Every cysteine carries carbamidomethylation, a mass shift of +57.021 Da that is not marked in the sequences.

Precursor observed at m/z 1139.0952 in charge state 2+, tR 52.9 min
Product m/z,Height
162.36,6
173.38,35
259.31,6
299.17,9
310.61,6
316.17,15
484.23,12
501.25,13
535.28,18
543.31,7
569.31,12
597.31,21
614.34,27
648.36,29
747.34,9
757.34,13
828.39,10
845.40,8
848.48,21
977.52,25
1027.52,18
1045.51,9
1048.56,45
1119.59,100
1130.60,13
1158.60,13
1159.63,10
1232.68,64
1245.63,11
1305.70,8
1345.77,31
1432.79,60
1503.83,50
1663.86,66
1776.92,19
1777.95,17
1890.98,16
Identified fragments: y5 = 535.28, y6 = 648.36, y8 = 848.48, y9 = 977.52, y10 = 1048.56, y11 = 1119.59, y12 = 1232.68, y13 = 1345.77, y14 = 1432.79, y15 = 1503.83, y16 = 1663.86, y17 = 1776.92, y18 = 1890.98, b3 = 316.17, b5 = 501.25, b6 = 614.34, b8 = 845.40, b10 = 1045.51, b11 = 1158.60, b5-NH3 = 484.23, b6-NH3 = 597.31, b7-NH3 = 757.34, b8-NH3 = 828.39, b10-H2O = 1027.52, prec-NH3^2+ = 1130.60, int(LAN) = 299.17
Sequence: AMLANLCASLIAAESILTTDAK
Confidence: confident
Modified residues: only the fixed ones
Molecular formula: C97H169N25O33S2
Calculated mass: 2276.1756 Da
Error: +0.1 ppm
Intensity explained: 85%
Bonds covered: 14 of 21
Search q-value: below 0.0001
Observed mass: 2276.176 Da

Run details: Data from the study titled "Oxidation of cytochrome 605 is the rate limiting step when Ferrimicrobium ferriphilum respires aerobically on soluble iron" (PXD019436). The sample is from Ferrimicrobium acidiphilum DSM 19497. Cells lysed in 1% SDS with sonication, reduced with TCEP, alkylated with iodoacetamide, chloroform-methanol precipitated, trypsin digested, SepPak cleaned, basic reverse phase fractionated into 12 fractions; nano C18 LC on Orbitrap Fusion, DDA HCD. Conditions of this sample: strain: DSM 19497; material: cells. For digestion, trypsin was used. Fragment spectra were generated by HCD and measured on Orbitrap Fusion.